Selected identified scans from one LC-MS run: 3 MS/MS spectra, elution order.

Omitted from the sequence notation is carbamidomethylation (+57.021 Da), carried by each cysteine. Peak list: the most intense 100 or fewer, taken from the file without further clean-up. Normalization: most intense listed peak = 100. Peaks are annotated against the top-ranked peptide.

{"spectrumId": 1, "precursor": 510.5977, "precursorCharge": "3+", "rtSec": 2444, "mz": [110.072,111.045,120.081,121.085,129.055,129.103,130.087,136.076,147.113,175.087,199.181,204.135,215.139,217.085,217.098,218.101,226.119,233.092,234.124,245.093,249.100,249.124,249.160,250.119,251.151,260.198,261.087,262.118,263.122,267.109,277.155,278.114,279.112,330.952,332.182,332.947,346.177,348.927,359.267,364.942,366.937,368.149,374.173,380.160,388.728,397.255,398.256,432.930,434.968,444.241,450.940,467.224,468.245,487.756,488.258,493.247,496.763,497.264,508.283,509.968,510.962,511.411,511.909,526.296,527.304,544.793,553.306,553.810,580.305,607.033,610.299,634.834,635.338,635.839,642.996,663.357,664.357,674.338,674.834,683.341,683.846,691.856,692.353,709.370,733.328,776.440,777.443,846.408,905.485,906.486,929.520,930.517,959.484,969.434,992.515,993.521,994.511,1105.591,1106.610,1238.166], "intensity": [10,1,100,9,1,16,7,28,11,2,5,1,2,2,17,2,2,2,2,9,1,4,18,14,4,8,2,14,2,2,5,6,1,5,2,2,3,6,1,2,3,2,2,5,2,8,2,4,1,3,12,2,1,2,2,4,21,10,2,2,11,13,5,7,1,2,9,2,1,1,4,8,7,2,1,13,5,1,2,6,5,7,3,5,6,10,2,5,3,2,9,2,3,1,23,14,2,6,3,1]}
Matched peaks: 120.081 is immonium F; 136.076 is immonium Y; 992.515 is y8; 496.763 is y8++; 249.160 is internal YL-CO; 129.103 is y1-H2O; 262.118 is b2; 993.521 is y8 13C; 250.119 is internal NY-CO; 663.357 is y5; 147.113 is y1; 497.264 is y8++ 13C; 776.440 is y6; 110.072 is immonium H; 121.085 is immonium F 13C; 245.093 is b2-NH3; 553.306 is y9++; 260.198 is y2; 634.834 is y10++; 397.255 is y3; 130.087 is y1-NH3; 526.296 is y4; 691.856 is y11++; 635.338 is y10++ 13C; 278.114 is internal NY; 1105.591 is y9; 277.155 is internal YL; 664.357 is y5 13C; 251.151 is internal LH; 444.241 is y7-H2O++; 692.353 is y11++ 13C; 905.485 is y7; 234.124 is a2; 267.109 is internal HE; 635.839 is y10++ 13C2; 906.486 is y7 13C; 488.258 is y8-H2O++ 13C; 487.756 is y8-H2O++; 263.122 is b2 13C; 553.810 is y9++ 13C; 777.443 is y6 13C; 388.728 is y6++; 398.256 is y3 13C; 544.793 is y9-NH3++; 508.283 is y4-H2O; 332.182 is y5++; 467.224 is internal SELH; 527.304 is y4 13C; 249.100 is internal HE-H2O
Peptide: FNYLSELHEHLK 99%

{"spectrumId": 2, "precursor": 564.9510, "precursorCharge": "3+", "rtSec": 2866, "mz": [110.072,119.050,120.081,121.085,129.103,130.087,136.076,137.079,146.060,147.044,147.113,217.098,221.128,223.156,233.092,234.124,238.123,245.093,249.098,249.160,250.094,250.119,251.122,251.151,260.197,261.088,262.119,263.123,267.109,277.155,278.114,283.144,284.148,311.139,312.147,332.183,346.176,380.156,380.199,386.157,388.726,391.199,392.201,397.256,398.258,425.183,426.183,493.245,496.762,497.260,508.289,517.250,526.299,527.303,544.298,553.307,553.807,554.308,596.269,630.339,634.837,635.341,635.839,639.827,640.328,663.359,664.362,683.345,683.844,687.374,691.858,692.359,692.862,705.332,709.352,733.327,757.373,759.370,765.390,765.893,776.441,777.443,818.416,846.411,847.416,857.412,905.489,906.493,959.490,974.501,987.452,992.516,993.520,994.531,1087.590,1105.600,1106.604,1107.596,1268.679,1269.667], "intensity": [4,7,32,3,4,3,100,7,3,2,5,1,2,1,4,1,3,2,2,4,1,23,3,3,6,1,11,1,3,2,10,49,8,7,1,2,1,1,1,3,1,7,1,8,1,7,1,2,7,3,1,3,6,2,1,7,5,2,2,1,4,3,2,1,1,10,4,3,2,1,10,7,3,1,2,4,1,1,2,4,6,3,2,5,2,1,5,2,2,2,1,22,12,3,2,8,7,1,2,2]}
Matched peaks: 136.076 is immonium Y; 283.144 is a2; 120.081 is immonium F; 250.119 is internal NY-CO; 992.516 is y8; 993.520 is y8 13C; 262.119 is internal FN; 278.114 is internal NY; 691.858 is y11++; 663.359 is y5; 1105.600 is y9; 397.256 is y3; 284.148 is a2 13C; 137.079 is immonium Y 13C; 425.183 is b3; 553.307 is y9++; 311.139 is b2; 496.762 is y8++; 692.359 is y11++ 13C; 1106.604 is y9 13C; 391.199 is internal NYL; 776.441 is y6; 526.299 is y4; 260.197 is y2; 147.113 is y1; 905.489 is y7; 553.807 is y9++ 13C; 249.160 is internal YL-CO; 634.837 is y10++; 110.072 is immonium H; 129.103 is y1-H2O; 765.893 is y12++ 13C; 664.362 is y5 13C; 251.151 is internal LH; 635.341 is y10++ 13C; 130.087 is y1-NH3; 497.260 is y8++ 13C; 683.345 is y11-NH3++; 251.122 is internal NY-CO 13C; 777.443 is y6 13C; 994.531 is y8 13C2; 692.862 is y11++ 13C2; 121.085 is immonium F 13C; 267.109 is internal HE; 517.250 is internal LHEH; 277.155 is internal YL; 765.390 is y12++; 635.839 is y10++ 13C2; 906.493 is y7 13C; 683.844 is y11-NH3++ 13C; 527.303 is y4 13C; 974.501 is y8-H2O; 554.308 is y9++ 13C2; 332.183 is y5++; 1087.590 is y9-H2O; 249.098 is internal HE-H2O; 223.156 is internal LH-CO; 263.123 is internal FN 13C; 544.298 is y9-H2O++; 388.726 is y6++; 398.258 is y3 13C; 392.201 is internal NYL 13C; 234.124 is internal FN-CO; 426.183 is b3 13C; 508.289 is y4-H2O
Peptide: YFNYLSELHEHLK 99%

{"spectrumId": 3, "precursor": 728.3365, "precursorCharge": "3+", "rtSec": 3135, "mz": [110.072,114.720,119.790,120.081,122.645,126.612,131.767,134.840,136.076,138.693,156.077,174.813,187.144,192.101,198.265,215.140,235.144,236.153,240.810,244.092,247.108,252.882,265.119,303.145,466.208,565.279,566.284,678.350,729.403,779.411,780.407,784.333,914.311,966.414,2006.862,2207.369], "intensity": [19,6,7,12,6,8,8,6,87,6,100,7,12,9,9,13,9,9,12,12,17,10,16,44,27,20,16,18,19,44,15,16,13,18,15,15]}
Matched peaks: 156.077 is y1; 136.076 is immonium Y; 303.145 is y2; 779.411 is y6; 466.208 is y3; 565.279 is y4; 110.072 is immonium H; 247.108 is b2-H2O; 265.119 is b2; 780.407 is y6 13C; 215.140 is internal TL; 187.144 is internal TL-CO; 244.092 is internal DQ; 120.081 is immonium F
Peptide: YTLDQYVENDYTIVYFH 90%

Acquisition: Taxon: Homo sapiens. Note that fragmentation was by HCD.